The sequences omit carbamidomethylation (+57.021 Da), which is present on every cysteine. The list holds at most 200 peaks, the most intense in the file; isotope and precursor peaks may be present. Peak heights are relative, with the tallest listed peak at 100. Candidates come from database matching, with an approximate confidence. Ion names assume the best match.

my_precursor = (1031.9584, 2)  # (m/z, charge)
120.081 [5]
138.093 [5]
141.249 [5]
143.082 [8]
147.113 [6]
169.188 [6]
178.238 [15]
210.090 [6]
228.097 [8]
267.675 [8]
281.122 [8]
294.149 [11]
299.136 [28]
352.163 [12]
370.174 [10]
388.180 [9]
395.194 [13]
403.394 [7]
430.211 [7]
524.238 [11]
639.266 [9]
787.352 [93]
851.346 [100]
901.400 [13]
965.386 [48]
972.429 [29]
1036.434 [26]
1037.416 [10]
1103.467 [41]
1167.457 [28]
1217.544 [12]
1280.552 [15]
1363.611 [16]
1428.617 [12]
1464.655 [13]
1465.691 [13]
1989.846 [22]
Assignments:
- y1 +K, 147.113
- y2 +M[Oxidation], 294.149
- y3 +T, 395.194
- y4 +E, 524.238
- y5 +D, 639.266
- y7 +PD, 851.346
- y8 +N, 965.386
- y9 +A, 1036.434
- y10 +M, 1167.457
- y11 +L, 1280.552
- b2 +AA, 143.082
- b5 +SSA, 388.180
- y7-CH4SO, 787.352
- y9-CH4SO, 972.429
- y10-CH4SO, 1103.467
- b4-H2O, 299.136
- b5-H2O, 370.174
- internal-LMAN, 430.211
- immonium F, 120.081
Match: AASSAFTFLMANPDDETM[Oxidation]K 99%
Mods: oxidation on M18 | Chemical formula: C88H135N21O32S2 | Theoretical neutral mass: 2061.9023 Da | Mass error: -0.0 ppm | Share of listed intensity explained: 72% | Cleavages seen: 12 of 18 | Organism: Trichoplusia ni | Order taken from the database: S3-A5, F6-F8, P13-D14

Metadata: Species listed for the study: Spodoptera frugiperda and Trichoplusia ni. Sample conditions: strain: High Five; material: cells; extract: tryptic peptides, high pH reversed-phase prefractionated; method: MaxQuant Andromeda peak list, HCD FTMS. Digestion protease: trypsin. Fragment m/z values are singly charged equivalents where a charge could be assigned, and as recorded otherwise.